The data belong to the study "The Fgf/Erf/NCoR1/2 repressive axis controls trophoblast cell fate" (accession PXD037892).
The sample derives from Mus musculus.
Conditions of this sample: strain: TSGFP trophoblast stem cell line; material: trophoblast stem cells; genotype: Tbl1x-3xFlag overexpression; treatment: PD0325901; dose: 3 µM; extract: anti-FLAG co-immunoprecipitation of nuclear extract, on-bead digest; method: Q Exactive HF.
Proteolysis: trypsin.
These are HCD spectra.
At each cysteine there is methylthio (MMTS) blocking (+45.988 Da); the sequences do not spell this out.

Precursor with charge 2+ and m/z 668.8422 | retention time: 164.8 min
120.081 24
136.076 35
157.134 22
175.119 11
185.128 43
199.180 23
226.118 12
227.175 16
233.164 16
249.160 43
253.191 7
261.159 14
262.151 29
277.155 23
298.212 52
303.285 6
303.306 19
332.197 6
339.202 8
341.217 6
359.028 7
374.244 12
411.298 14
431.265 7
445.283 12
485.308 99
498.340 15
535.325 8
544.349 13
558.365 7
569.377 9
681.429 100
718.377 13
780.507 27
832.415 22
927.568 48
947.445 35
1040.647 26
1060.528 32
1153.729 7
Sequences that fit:
1. YLLDNCAPLLR (prob. 99%)
Modified residues: only the fixed ones
Calculated mass: 1335.6679 Da
Mass error: +1.4 ppm
Explained intensity: 26%
Organism: Mus musculus
Measured neutral mass: 1335.670 Da
Order not fixed by the main ion series: Y1-L2, P8-L10
Identified fragments:
120.081 24 n/a
136.076 35 Imm-Y
157.134 22 n/a
175.119 11 y1
185.128 43 n/a
199.180 23 n/a
226.118 12 n/a
227.175 16 n/a
233.164 16 n/a
249.160 43 a2
253.191 7 n/a
261.159 14 n/a
262.151 29 n/a
277.155 23 b2
298.212 52 n/a
303.285 6 n/a
303.306 19 n/a
332.197 6 n/a
339.202 8 n/a
341.217 6 n/a
359.028 7 n/a
374.244 12 n/a
411.298 14 n/a
431.265 7 n/a
445.283 12 n/a
485.308 99 n/a
498.340 15 y4
535.325 8 n/a
544.349 13 n/a
558.365 7 n/a
569.377 9 y5
681.429 100 n/a
718.377 13 y6
780.507 27 n/a
832.415 22 y7
927.568 48 n/a
947.445 35 y8
1040.647 26 n/a
1060.528 32 y9
1153.729 7 n/a